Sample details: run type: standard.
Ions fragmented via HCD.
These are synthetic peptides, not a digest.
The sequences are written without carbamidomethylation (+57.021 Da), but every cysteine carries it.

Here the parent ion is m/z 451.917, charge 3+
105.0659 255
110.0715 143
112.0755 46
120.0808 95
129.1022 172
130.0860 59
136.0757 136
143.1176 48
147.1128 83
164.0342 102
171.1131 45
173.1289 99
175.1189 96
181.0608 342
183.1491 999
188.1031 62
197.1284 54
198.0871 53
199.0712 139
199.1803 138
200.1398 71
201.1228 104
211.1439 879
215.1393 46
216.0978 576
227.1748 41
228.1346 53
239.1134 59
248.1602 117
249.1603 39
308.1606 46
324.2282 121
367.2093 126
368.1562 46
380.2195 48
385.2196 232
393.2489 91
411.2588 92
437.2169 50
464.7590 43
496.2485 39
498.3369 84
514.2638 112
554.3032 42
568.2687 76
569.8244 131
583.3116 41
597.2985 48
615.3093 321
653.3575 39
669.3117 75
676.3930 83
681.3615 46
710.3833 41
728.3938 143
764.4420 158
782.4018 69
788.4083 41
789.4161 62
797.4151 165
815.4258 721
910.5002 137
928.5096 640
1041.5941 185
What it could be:
  SQPLISLTEHTK	0.99
Formula: C59H100N16O20
Monoisotopic mass: 1352.7300 Da
Precursor neutral mass: 1352.729 Da
Residues the ladder does not order: S1-Q2
Assignments:
105.0659 255 none
110.0715 143 imm(H)
112.0755 46 none
120.0808 95 none
129.1022 172 y1-H2O
130.0860 59 y1-NH3
136.0757 136 none
143.1176 48 none
147.1128 83 y1
164.0342 102 none
171.1131 45 none
173.1289 99 IS-CO internal
175.1189 96 none
181.0608 342 none
183.1491 999 PL-CO internal
188.1031 62 a2
197.1284 54 LT-H2O internal
198.0871 53 b2-H2O
199.0712 139 b2-NH3
199.1803 138 LI-CO internal
200.1398 71 none
201.1228 104 IS internal
211.1439 879 PL internal
215.1393 46 LT internal
216.0978 576 b2
227.1748 41 LI internal
228.1346 53 none
239.1134 59 HT internal
248.1602 117 y2
249.1603 39 none
308.1606 46 y5 2+
324.2282 121 PLI internal
367.2093 126 y3-H2O
368.1562 46 TEH internal
380.2195 48 y10 3+
385.2196 232 y3
393.2489 91 none
411.2588 92 PLIS internal
437.2169 50 none
464.7590 43 y8 2+
496.2485 39 y4-H2O
498.3369 84 none
514.2638 112 y4
554.3032 42 none
568.2687 76 none
569.8244 131 y10 2+
583.3116 41 none
597.2985 48 y5-H2O
615.3093 321 y5
653.3575 39 none
669.3117 75 none
676.3930 83 none
681.3615 46 none
710.3833 41 y6-H2O
728.3938 143 y6
764.4420 158 none
782.4018 69 none
788.4083 41 none
789.4161 62 none
797.4151 165 y7-H2O
815.4258 721 y7
910.5002 137 y8-H2O
928.5096 640 y8
1041.5941 185 y9